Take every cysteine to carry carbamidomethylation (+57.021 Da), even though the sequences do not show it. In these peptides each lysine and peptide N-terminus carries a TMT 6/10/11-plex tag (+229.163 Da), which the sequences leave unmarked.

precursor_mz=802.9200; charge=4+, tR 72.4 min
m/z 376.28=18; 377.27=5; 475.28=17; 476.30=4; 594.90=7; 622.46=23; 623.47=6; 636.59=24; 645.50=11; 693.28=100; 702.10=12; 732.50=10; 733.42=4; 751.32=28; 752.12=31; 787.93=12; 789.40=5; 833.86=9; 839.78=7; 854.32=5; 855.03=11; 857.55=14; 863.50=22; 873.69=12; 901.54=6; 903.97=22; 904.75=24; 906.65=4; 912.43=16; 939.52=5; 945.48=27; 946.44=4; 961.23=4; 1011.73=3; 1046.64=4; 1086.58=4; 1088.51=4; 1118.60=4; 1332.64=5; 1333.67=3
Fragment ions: y1+ +K = 376.28, y2+ +V = 475.28, y3+ +F = 622.46, y4+ +A = 693.28, y11++ = 732.50, y13++ +DE = 854.32, y14++ +V = 903.97, b5+ = 789.40, b11++ = 645.50, b12++ +L = 702.10, b13++ +V = 751.32, b15++ +DE = 873.69, b19-H2O++ = 1086.58, y1+ iso1 = 377.27, y2+ iso1 = 476.30, y3+ iso1 = 623.47
Possible sequences:
* EEMAVAADAATLVDEPESMVNLAFVK, fairly high
PTMs: only the fixed ones
Chemical formula: C135[13C]8H232N30[15N]2O46S2
Precursor error: +1.9 ppm
Intensity explained: 53%
Backbone bonds with an ion: 9 of 25
Precursor neutral mass: 3207.651 Da
Order not fixed by the main ion series: E1-V5, A6-T11, D14-E15, P16-L22

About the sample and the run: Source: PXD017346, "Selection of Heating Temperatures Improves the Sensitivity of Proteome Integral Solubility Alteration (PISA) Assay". Sample species: Homo sapiens. Sample conditions: material: cell line lysate. Proteins were digested with trypsin. Run on Orbitrap Fusion, fragmented with CID. Fragment masses are of low resolution, good to about 0.5 m/z.